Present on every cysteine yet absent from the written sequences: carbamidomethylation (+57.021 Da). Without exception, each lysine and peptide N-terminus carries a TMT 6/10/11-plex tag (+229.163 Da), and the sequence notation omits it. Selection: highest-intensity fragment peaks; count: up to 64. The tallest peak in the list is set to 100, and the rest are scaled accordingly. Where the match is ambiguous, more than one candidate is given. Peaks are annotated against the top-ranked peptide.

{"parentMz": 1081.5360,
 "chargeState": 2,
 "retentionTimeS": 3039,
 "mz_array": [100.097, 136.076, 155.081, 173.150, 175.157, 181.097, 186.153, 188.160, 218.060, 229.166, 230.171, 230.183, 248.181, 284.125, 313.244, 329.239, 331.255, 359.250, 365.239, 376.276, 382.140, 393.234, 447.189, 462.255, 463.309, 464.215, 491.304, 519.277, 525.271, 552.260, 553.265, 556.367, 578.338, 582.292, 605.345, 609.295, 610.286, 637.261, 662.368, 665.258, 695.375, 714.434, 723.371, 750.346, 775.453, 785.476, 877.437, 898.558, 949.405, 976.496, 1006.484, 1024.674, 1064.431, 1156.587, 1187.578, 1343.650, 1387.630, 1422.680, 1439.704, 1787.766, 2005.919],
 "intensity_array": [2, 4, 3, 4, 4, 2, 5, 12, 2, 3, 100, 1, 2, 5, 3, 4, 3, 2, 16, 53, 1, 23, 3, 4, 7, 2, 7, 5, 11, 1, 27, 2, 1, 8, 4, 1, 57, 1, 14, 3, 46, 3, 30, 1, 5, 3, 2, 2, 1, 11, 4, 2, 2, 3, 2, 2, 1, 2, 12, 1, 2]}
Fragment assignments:
| m/z | ion |
|---|---|
| 376.276 | y1 +K |
| 491.304 | y2 +D |
| 605.345 | y3 +N |
| 662.368 | y4 +G |
| 775.453 | y5 +L |
| 1156.587 | y7 +YW[Dioxidation] |
| 1439.704 | y10 +PGE |
| 393.234 | b1 +Y |
| 553.265 | b2 +C |
| 610.286 | b3 +G |
| 723.371 | b4 +L |
| 1006.484 | b7 +PGE |
| 1387.630 | b9 +YW[Dioxidation] |
| 359.250 | y1-NH3 |
| 976.496 | y6-NH3 |
| 1422.680 | y10-NH3 |
| 365.239 | a1 |
| 525.271 | a2 |
| 582.292 | a3 |
| 695.375 | a4 |
| 155.081 | int. PG |
| 218.060 | int. CG |
| 284.125 | int. PGE |
| 382.140 | int. YW[Dioxidation] |
| 447.189 | int. PGEY |
| 665.258 | int. PGEYW[Dioxidation] |
| 136.076 | imm. Y |
| 230.171 | whole tag |
Proposed peptide: YCGLPGEYW[Dioxidation]LGNDK (probable, 90%)
PTMs: dioxidation on W9
Chemical formula: C92[13C]8H146N20[15N]2O29S
Cleavages seen: 10 of 13
Protein's organism: Mus musculus
Neutral mass: 2161.057 Da

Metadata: Species of origin: Mus musculus. Sample conditions: strain: C57BL/6 background; material: tibialis anterior muscle; health: mixed: healthy and Duchenne muscular dystrophy models; time: 80 weeks of age; multiplexed genotypes: wild type, mdx, mdx52 (3 mice each); fraction: IEF fraction 44. The protease used was trypsin. Measured on Q Exactive (HCD).